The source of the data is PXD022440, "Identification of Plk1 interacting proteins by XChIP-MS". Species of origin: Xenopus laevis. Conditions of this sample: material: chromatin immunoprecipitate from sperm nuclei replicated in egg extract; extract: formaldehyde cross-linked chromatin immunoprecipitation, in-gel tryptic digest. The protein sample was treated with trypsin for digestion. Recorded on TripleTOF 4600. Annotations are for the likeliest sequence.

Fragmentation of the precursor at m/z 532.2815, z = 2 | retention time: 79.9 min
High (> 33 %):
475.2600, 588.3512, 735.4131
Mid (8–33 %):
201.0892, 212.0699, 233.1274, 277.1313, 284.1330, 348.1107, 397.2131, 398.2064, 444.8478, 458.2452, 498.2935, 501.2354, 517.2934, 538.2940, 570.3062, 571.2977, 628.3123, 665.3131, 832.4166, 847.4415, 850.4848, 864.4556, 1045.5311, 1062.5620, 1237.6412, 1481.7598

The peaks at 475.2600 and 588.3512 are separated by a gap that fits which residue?
Gap 113.0912: leucine or isoleucine (L/I), residue mass 113.0841.

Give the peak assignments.
475.26 y5; 588.35 y6 +L; 735.41 y7 +F; 864.46 y8 +E; 832.42 b9; 628.31 b7-18

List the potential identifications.
GAAEFLGSVGR
Certainty: secure, 99%

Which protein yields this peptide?
Tyrosine--tRNA ligase (LOC121401362, A0A1L8GW65), residues 168 to 178.

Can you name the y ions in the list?
y5, y6, y7 and y8.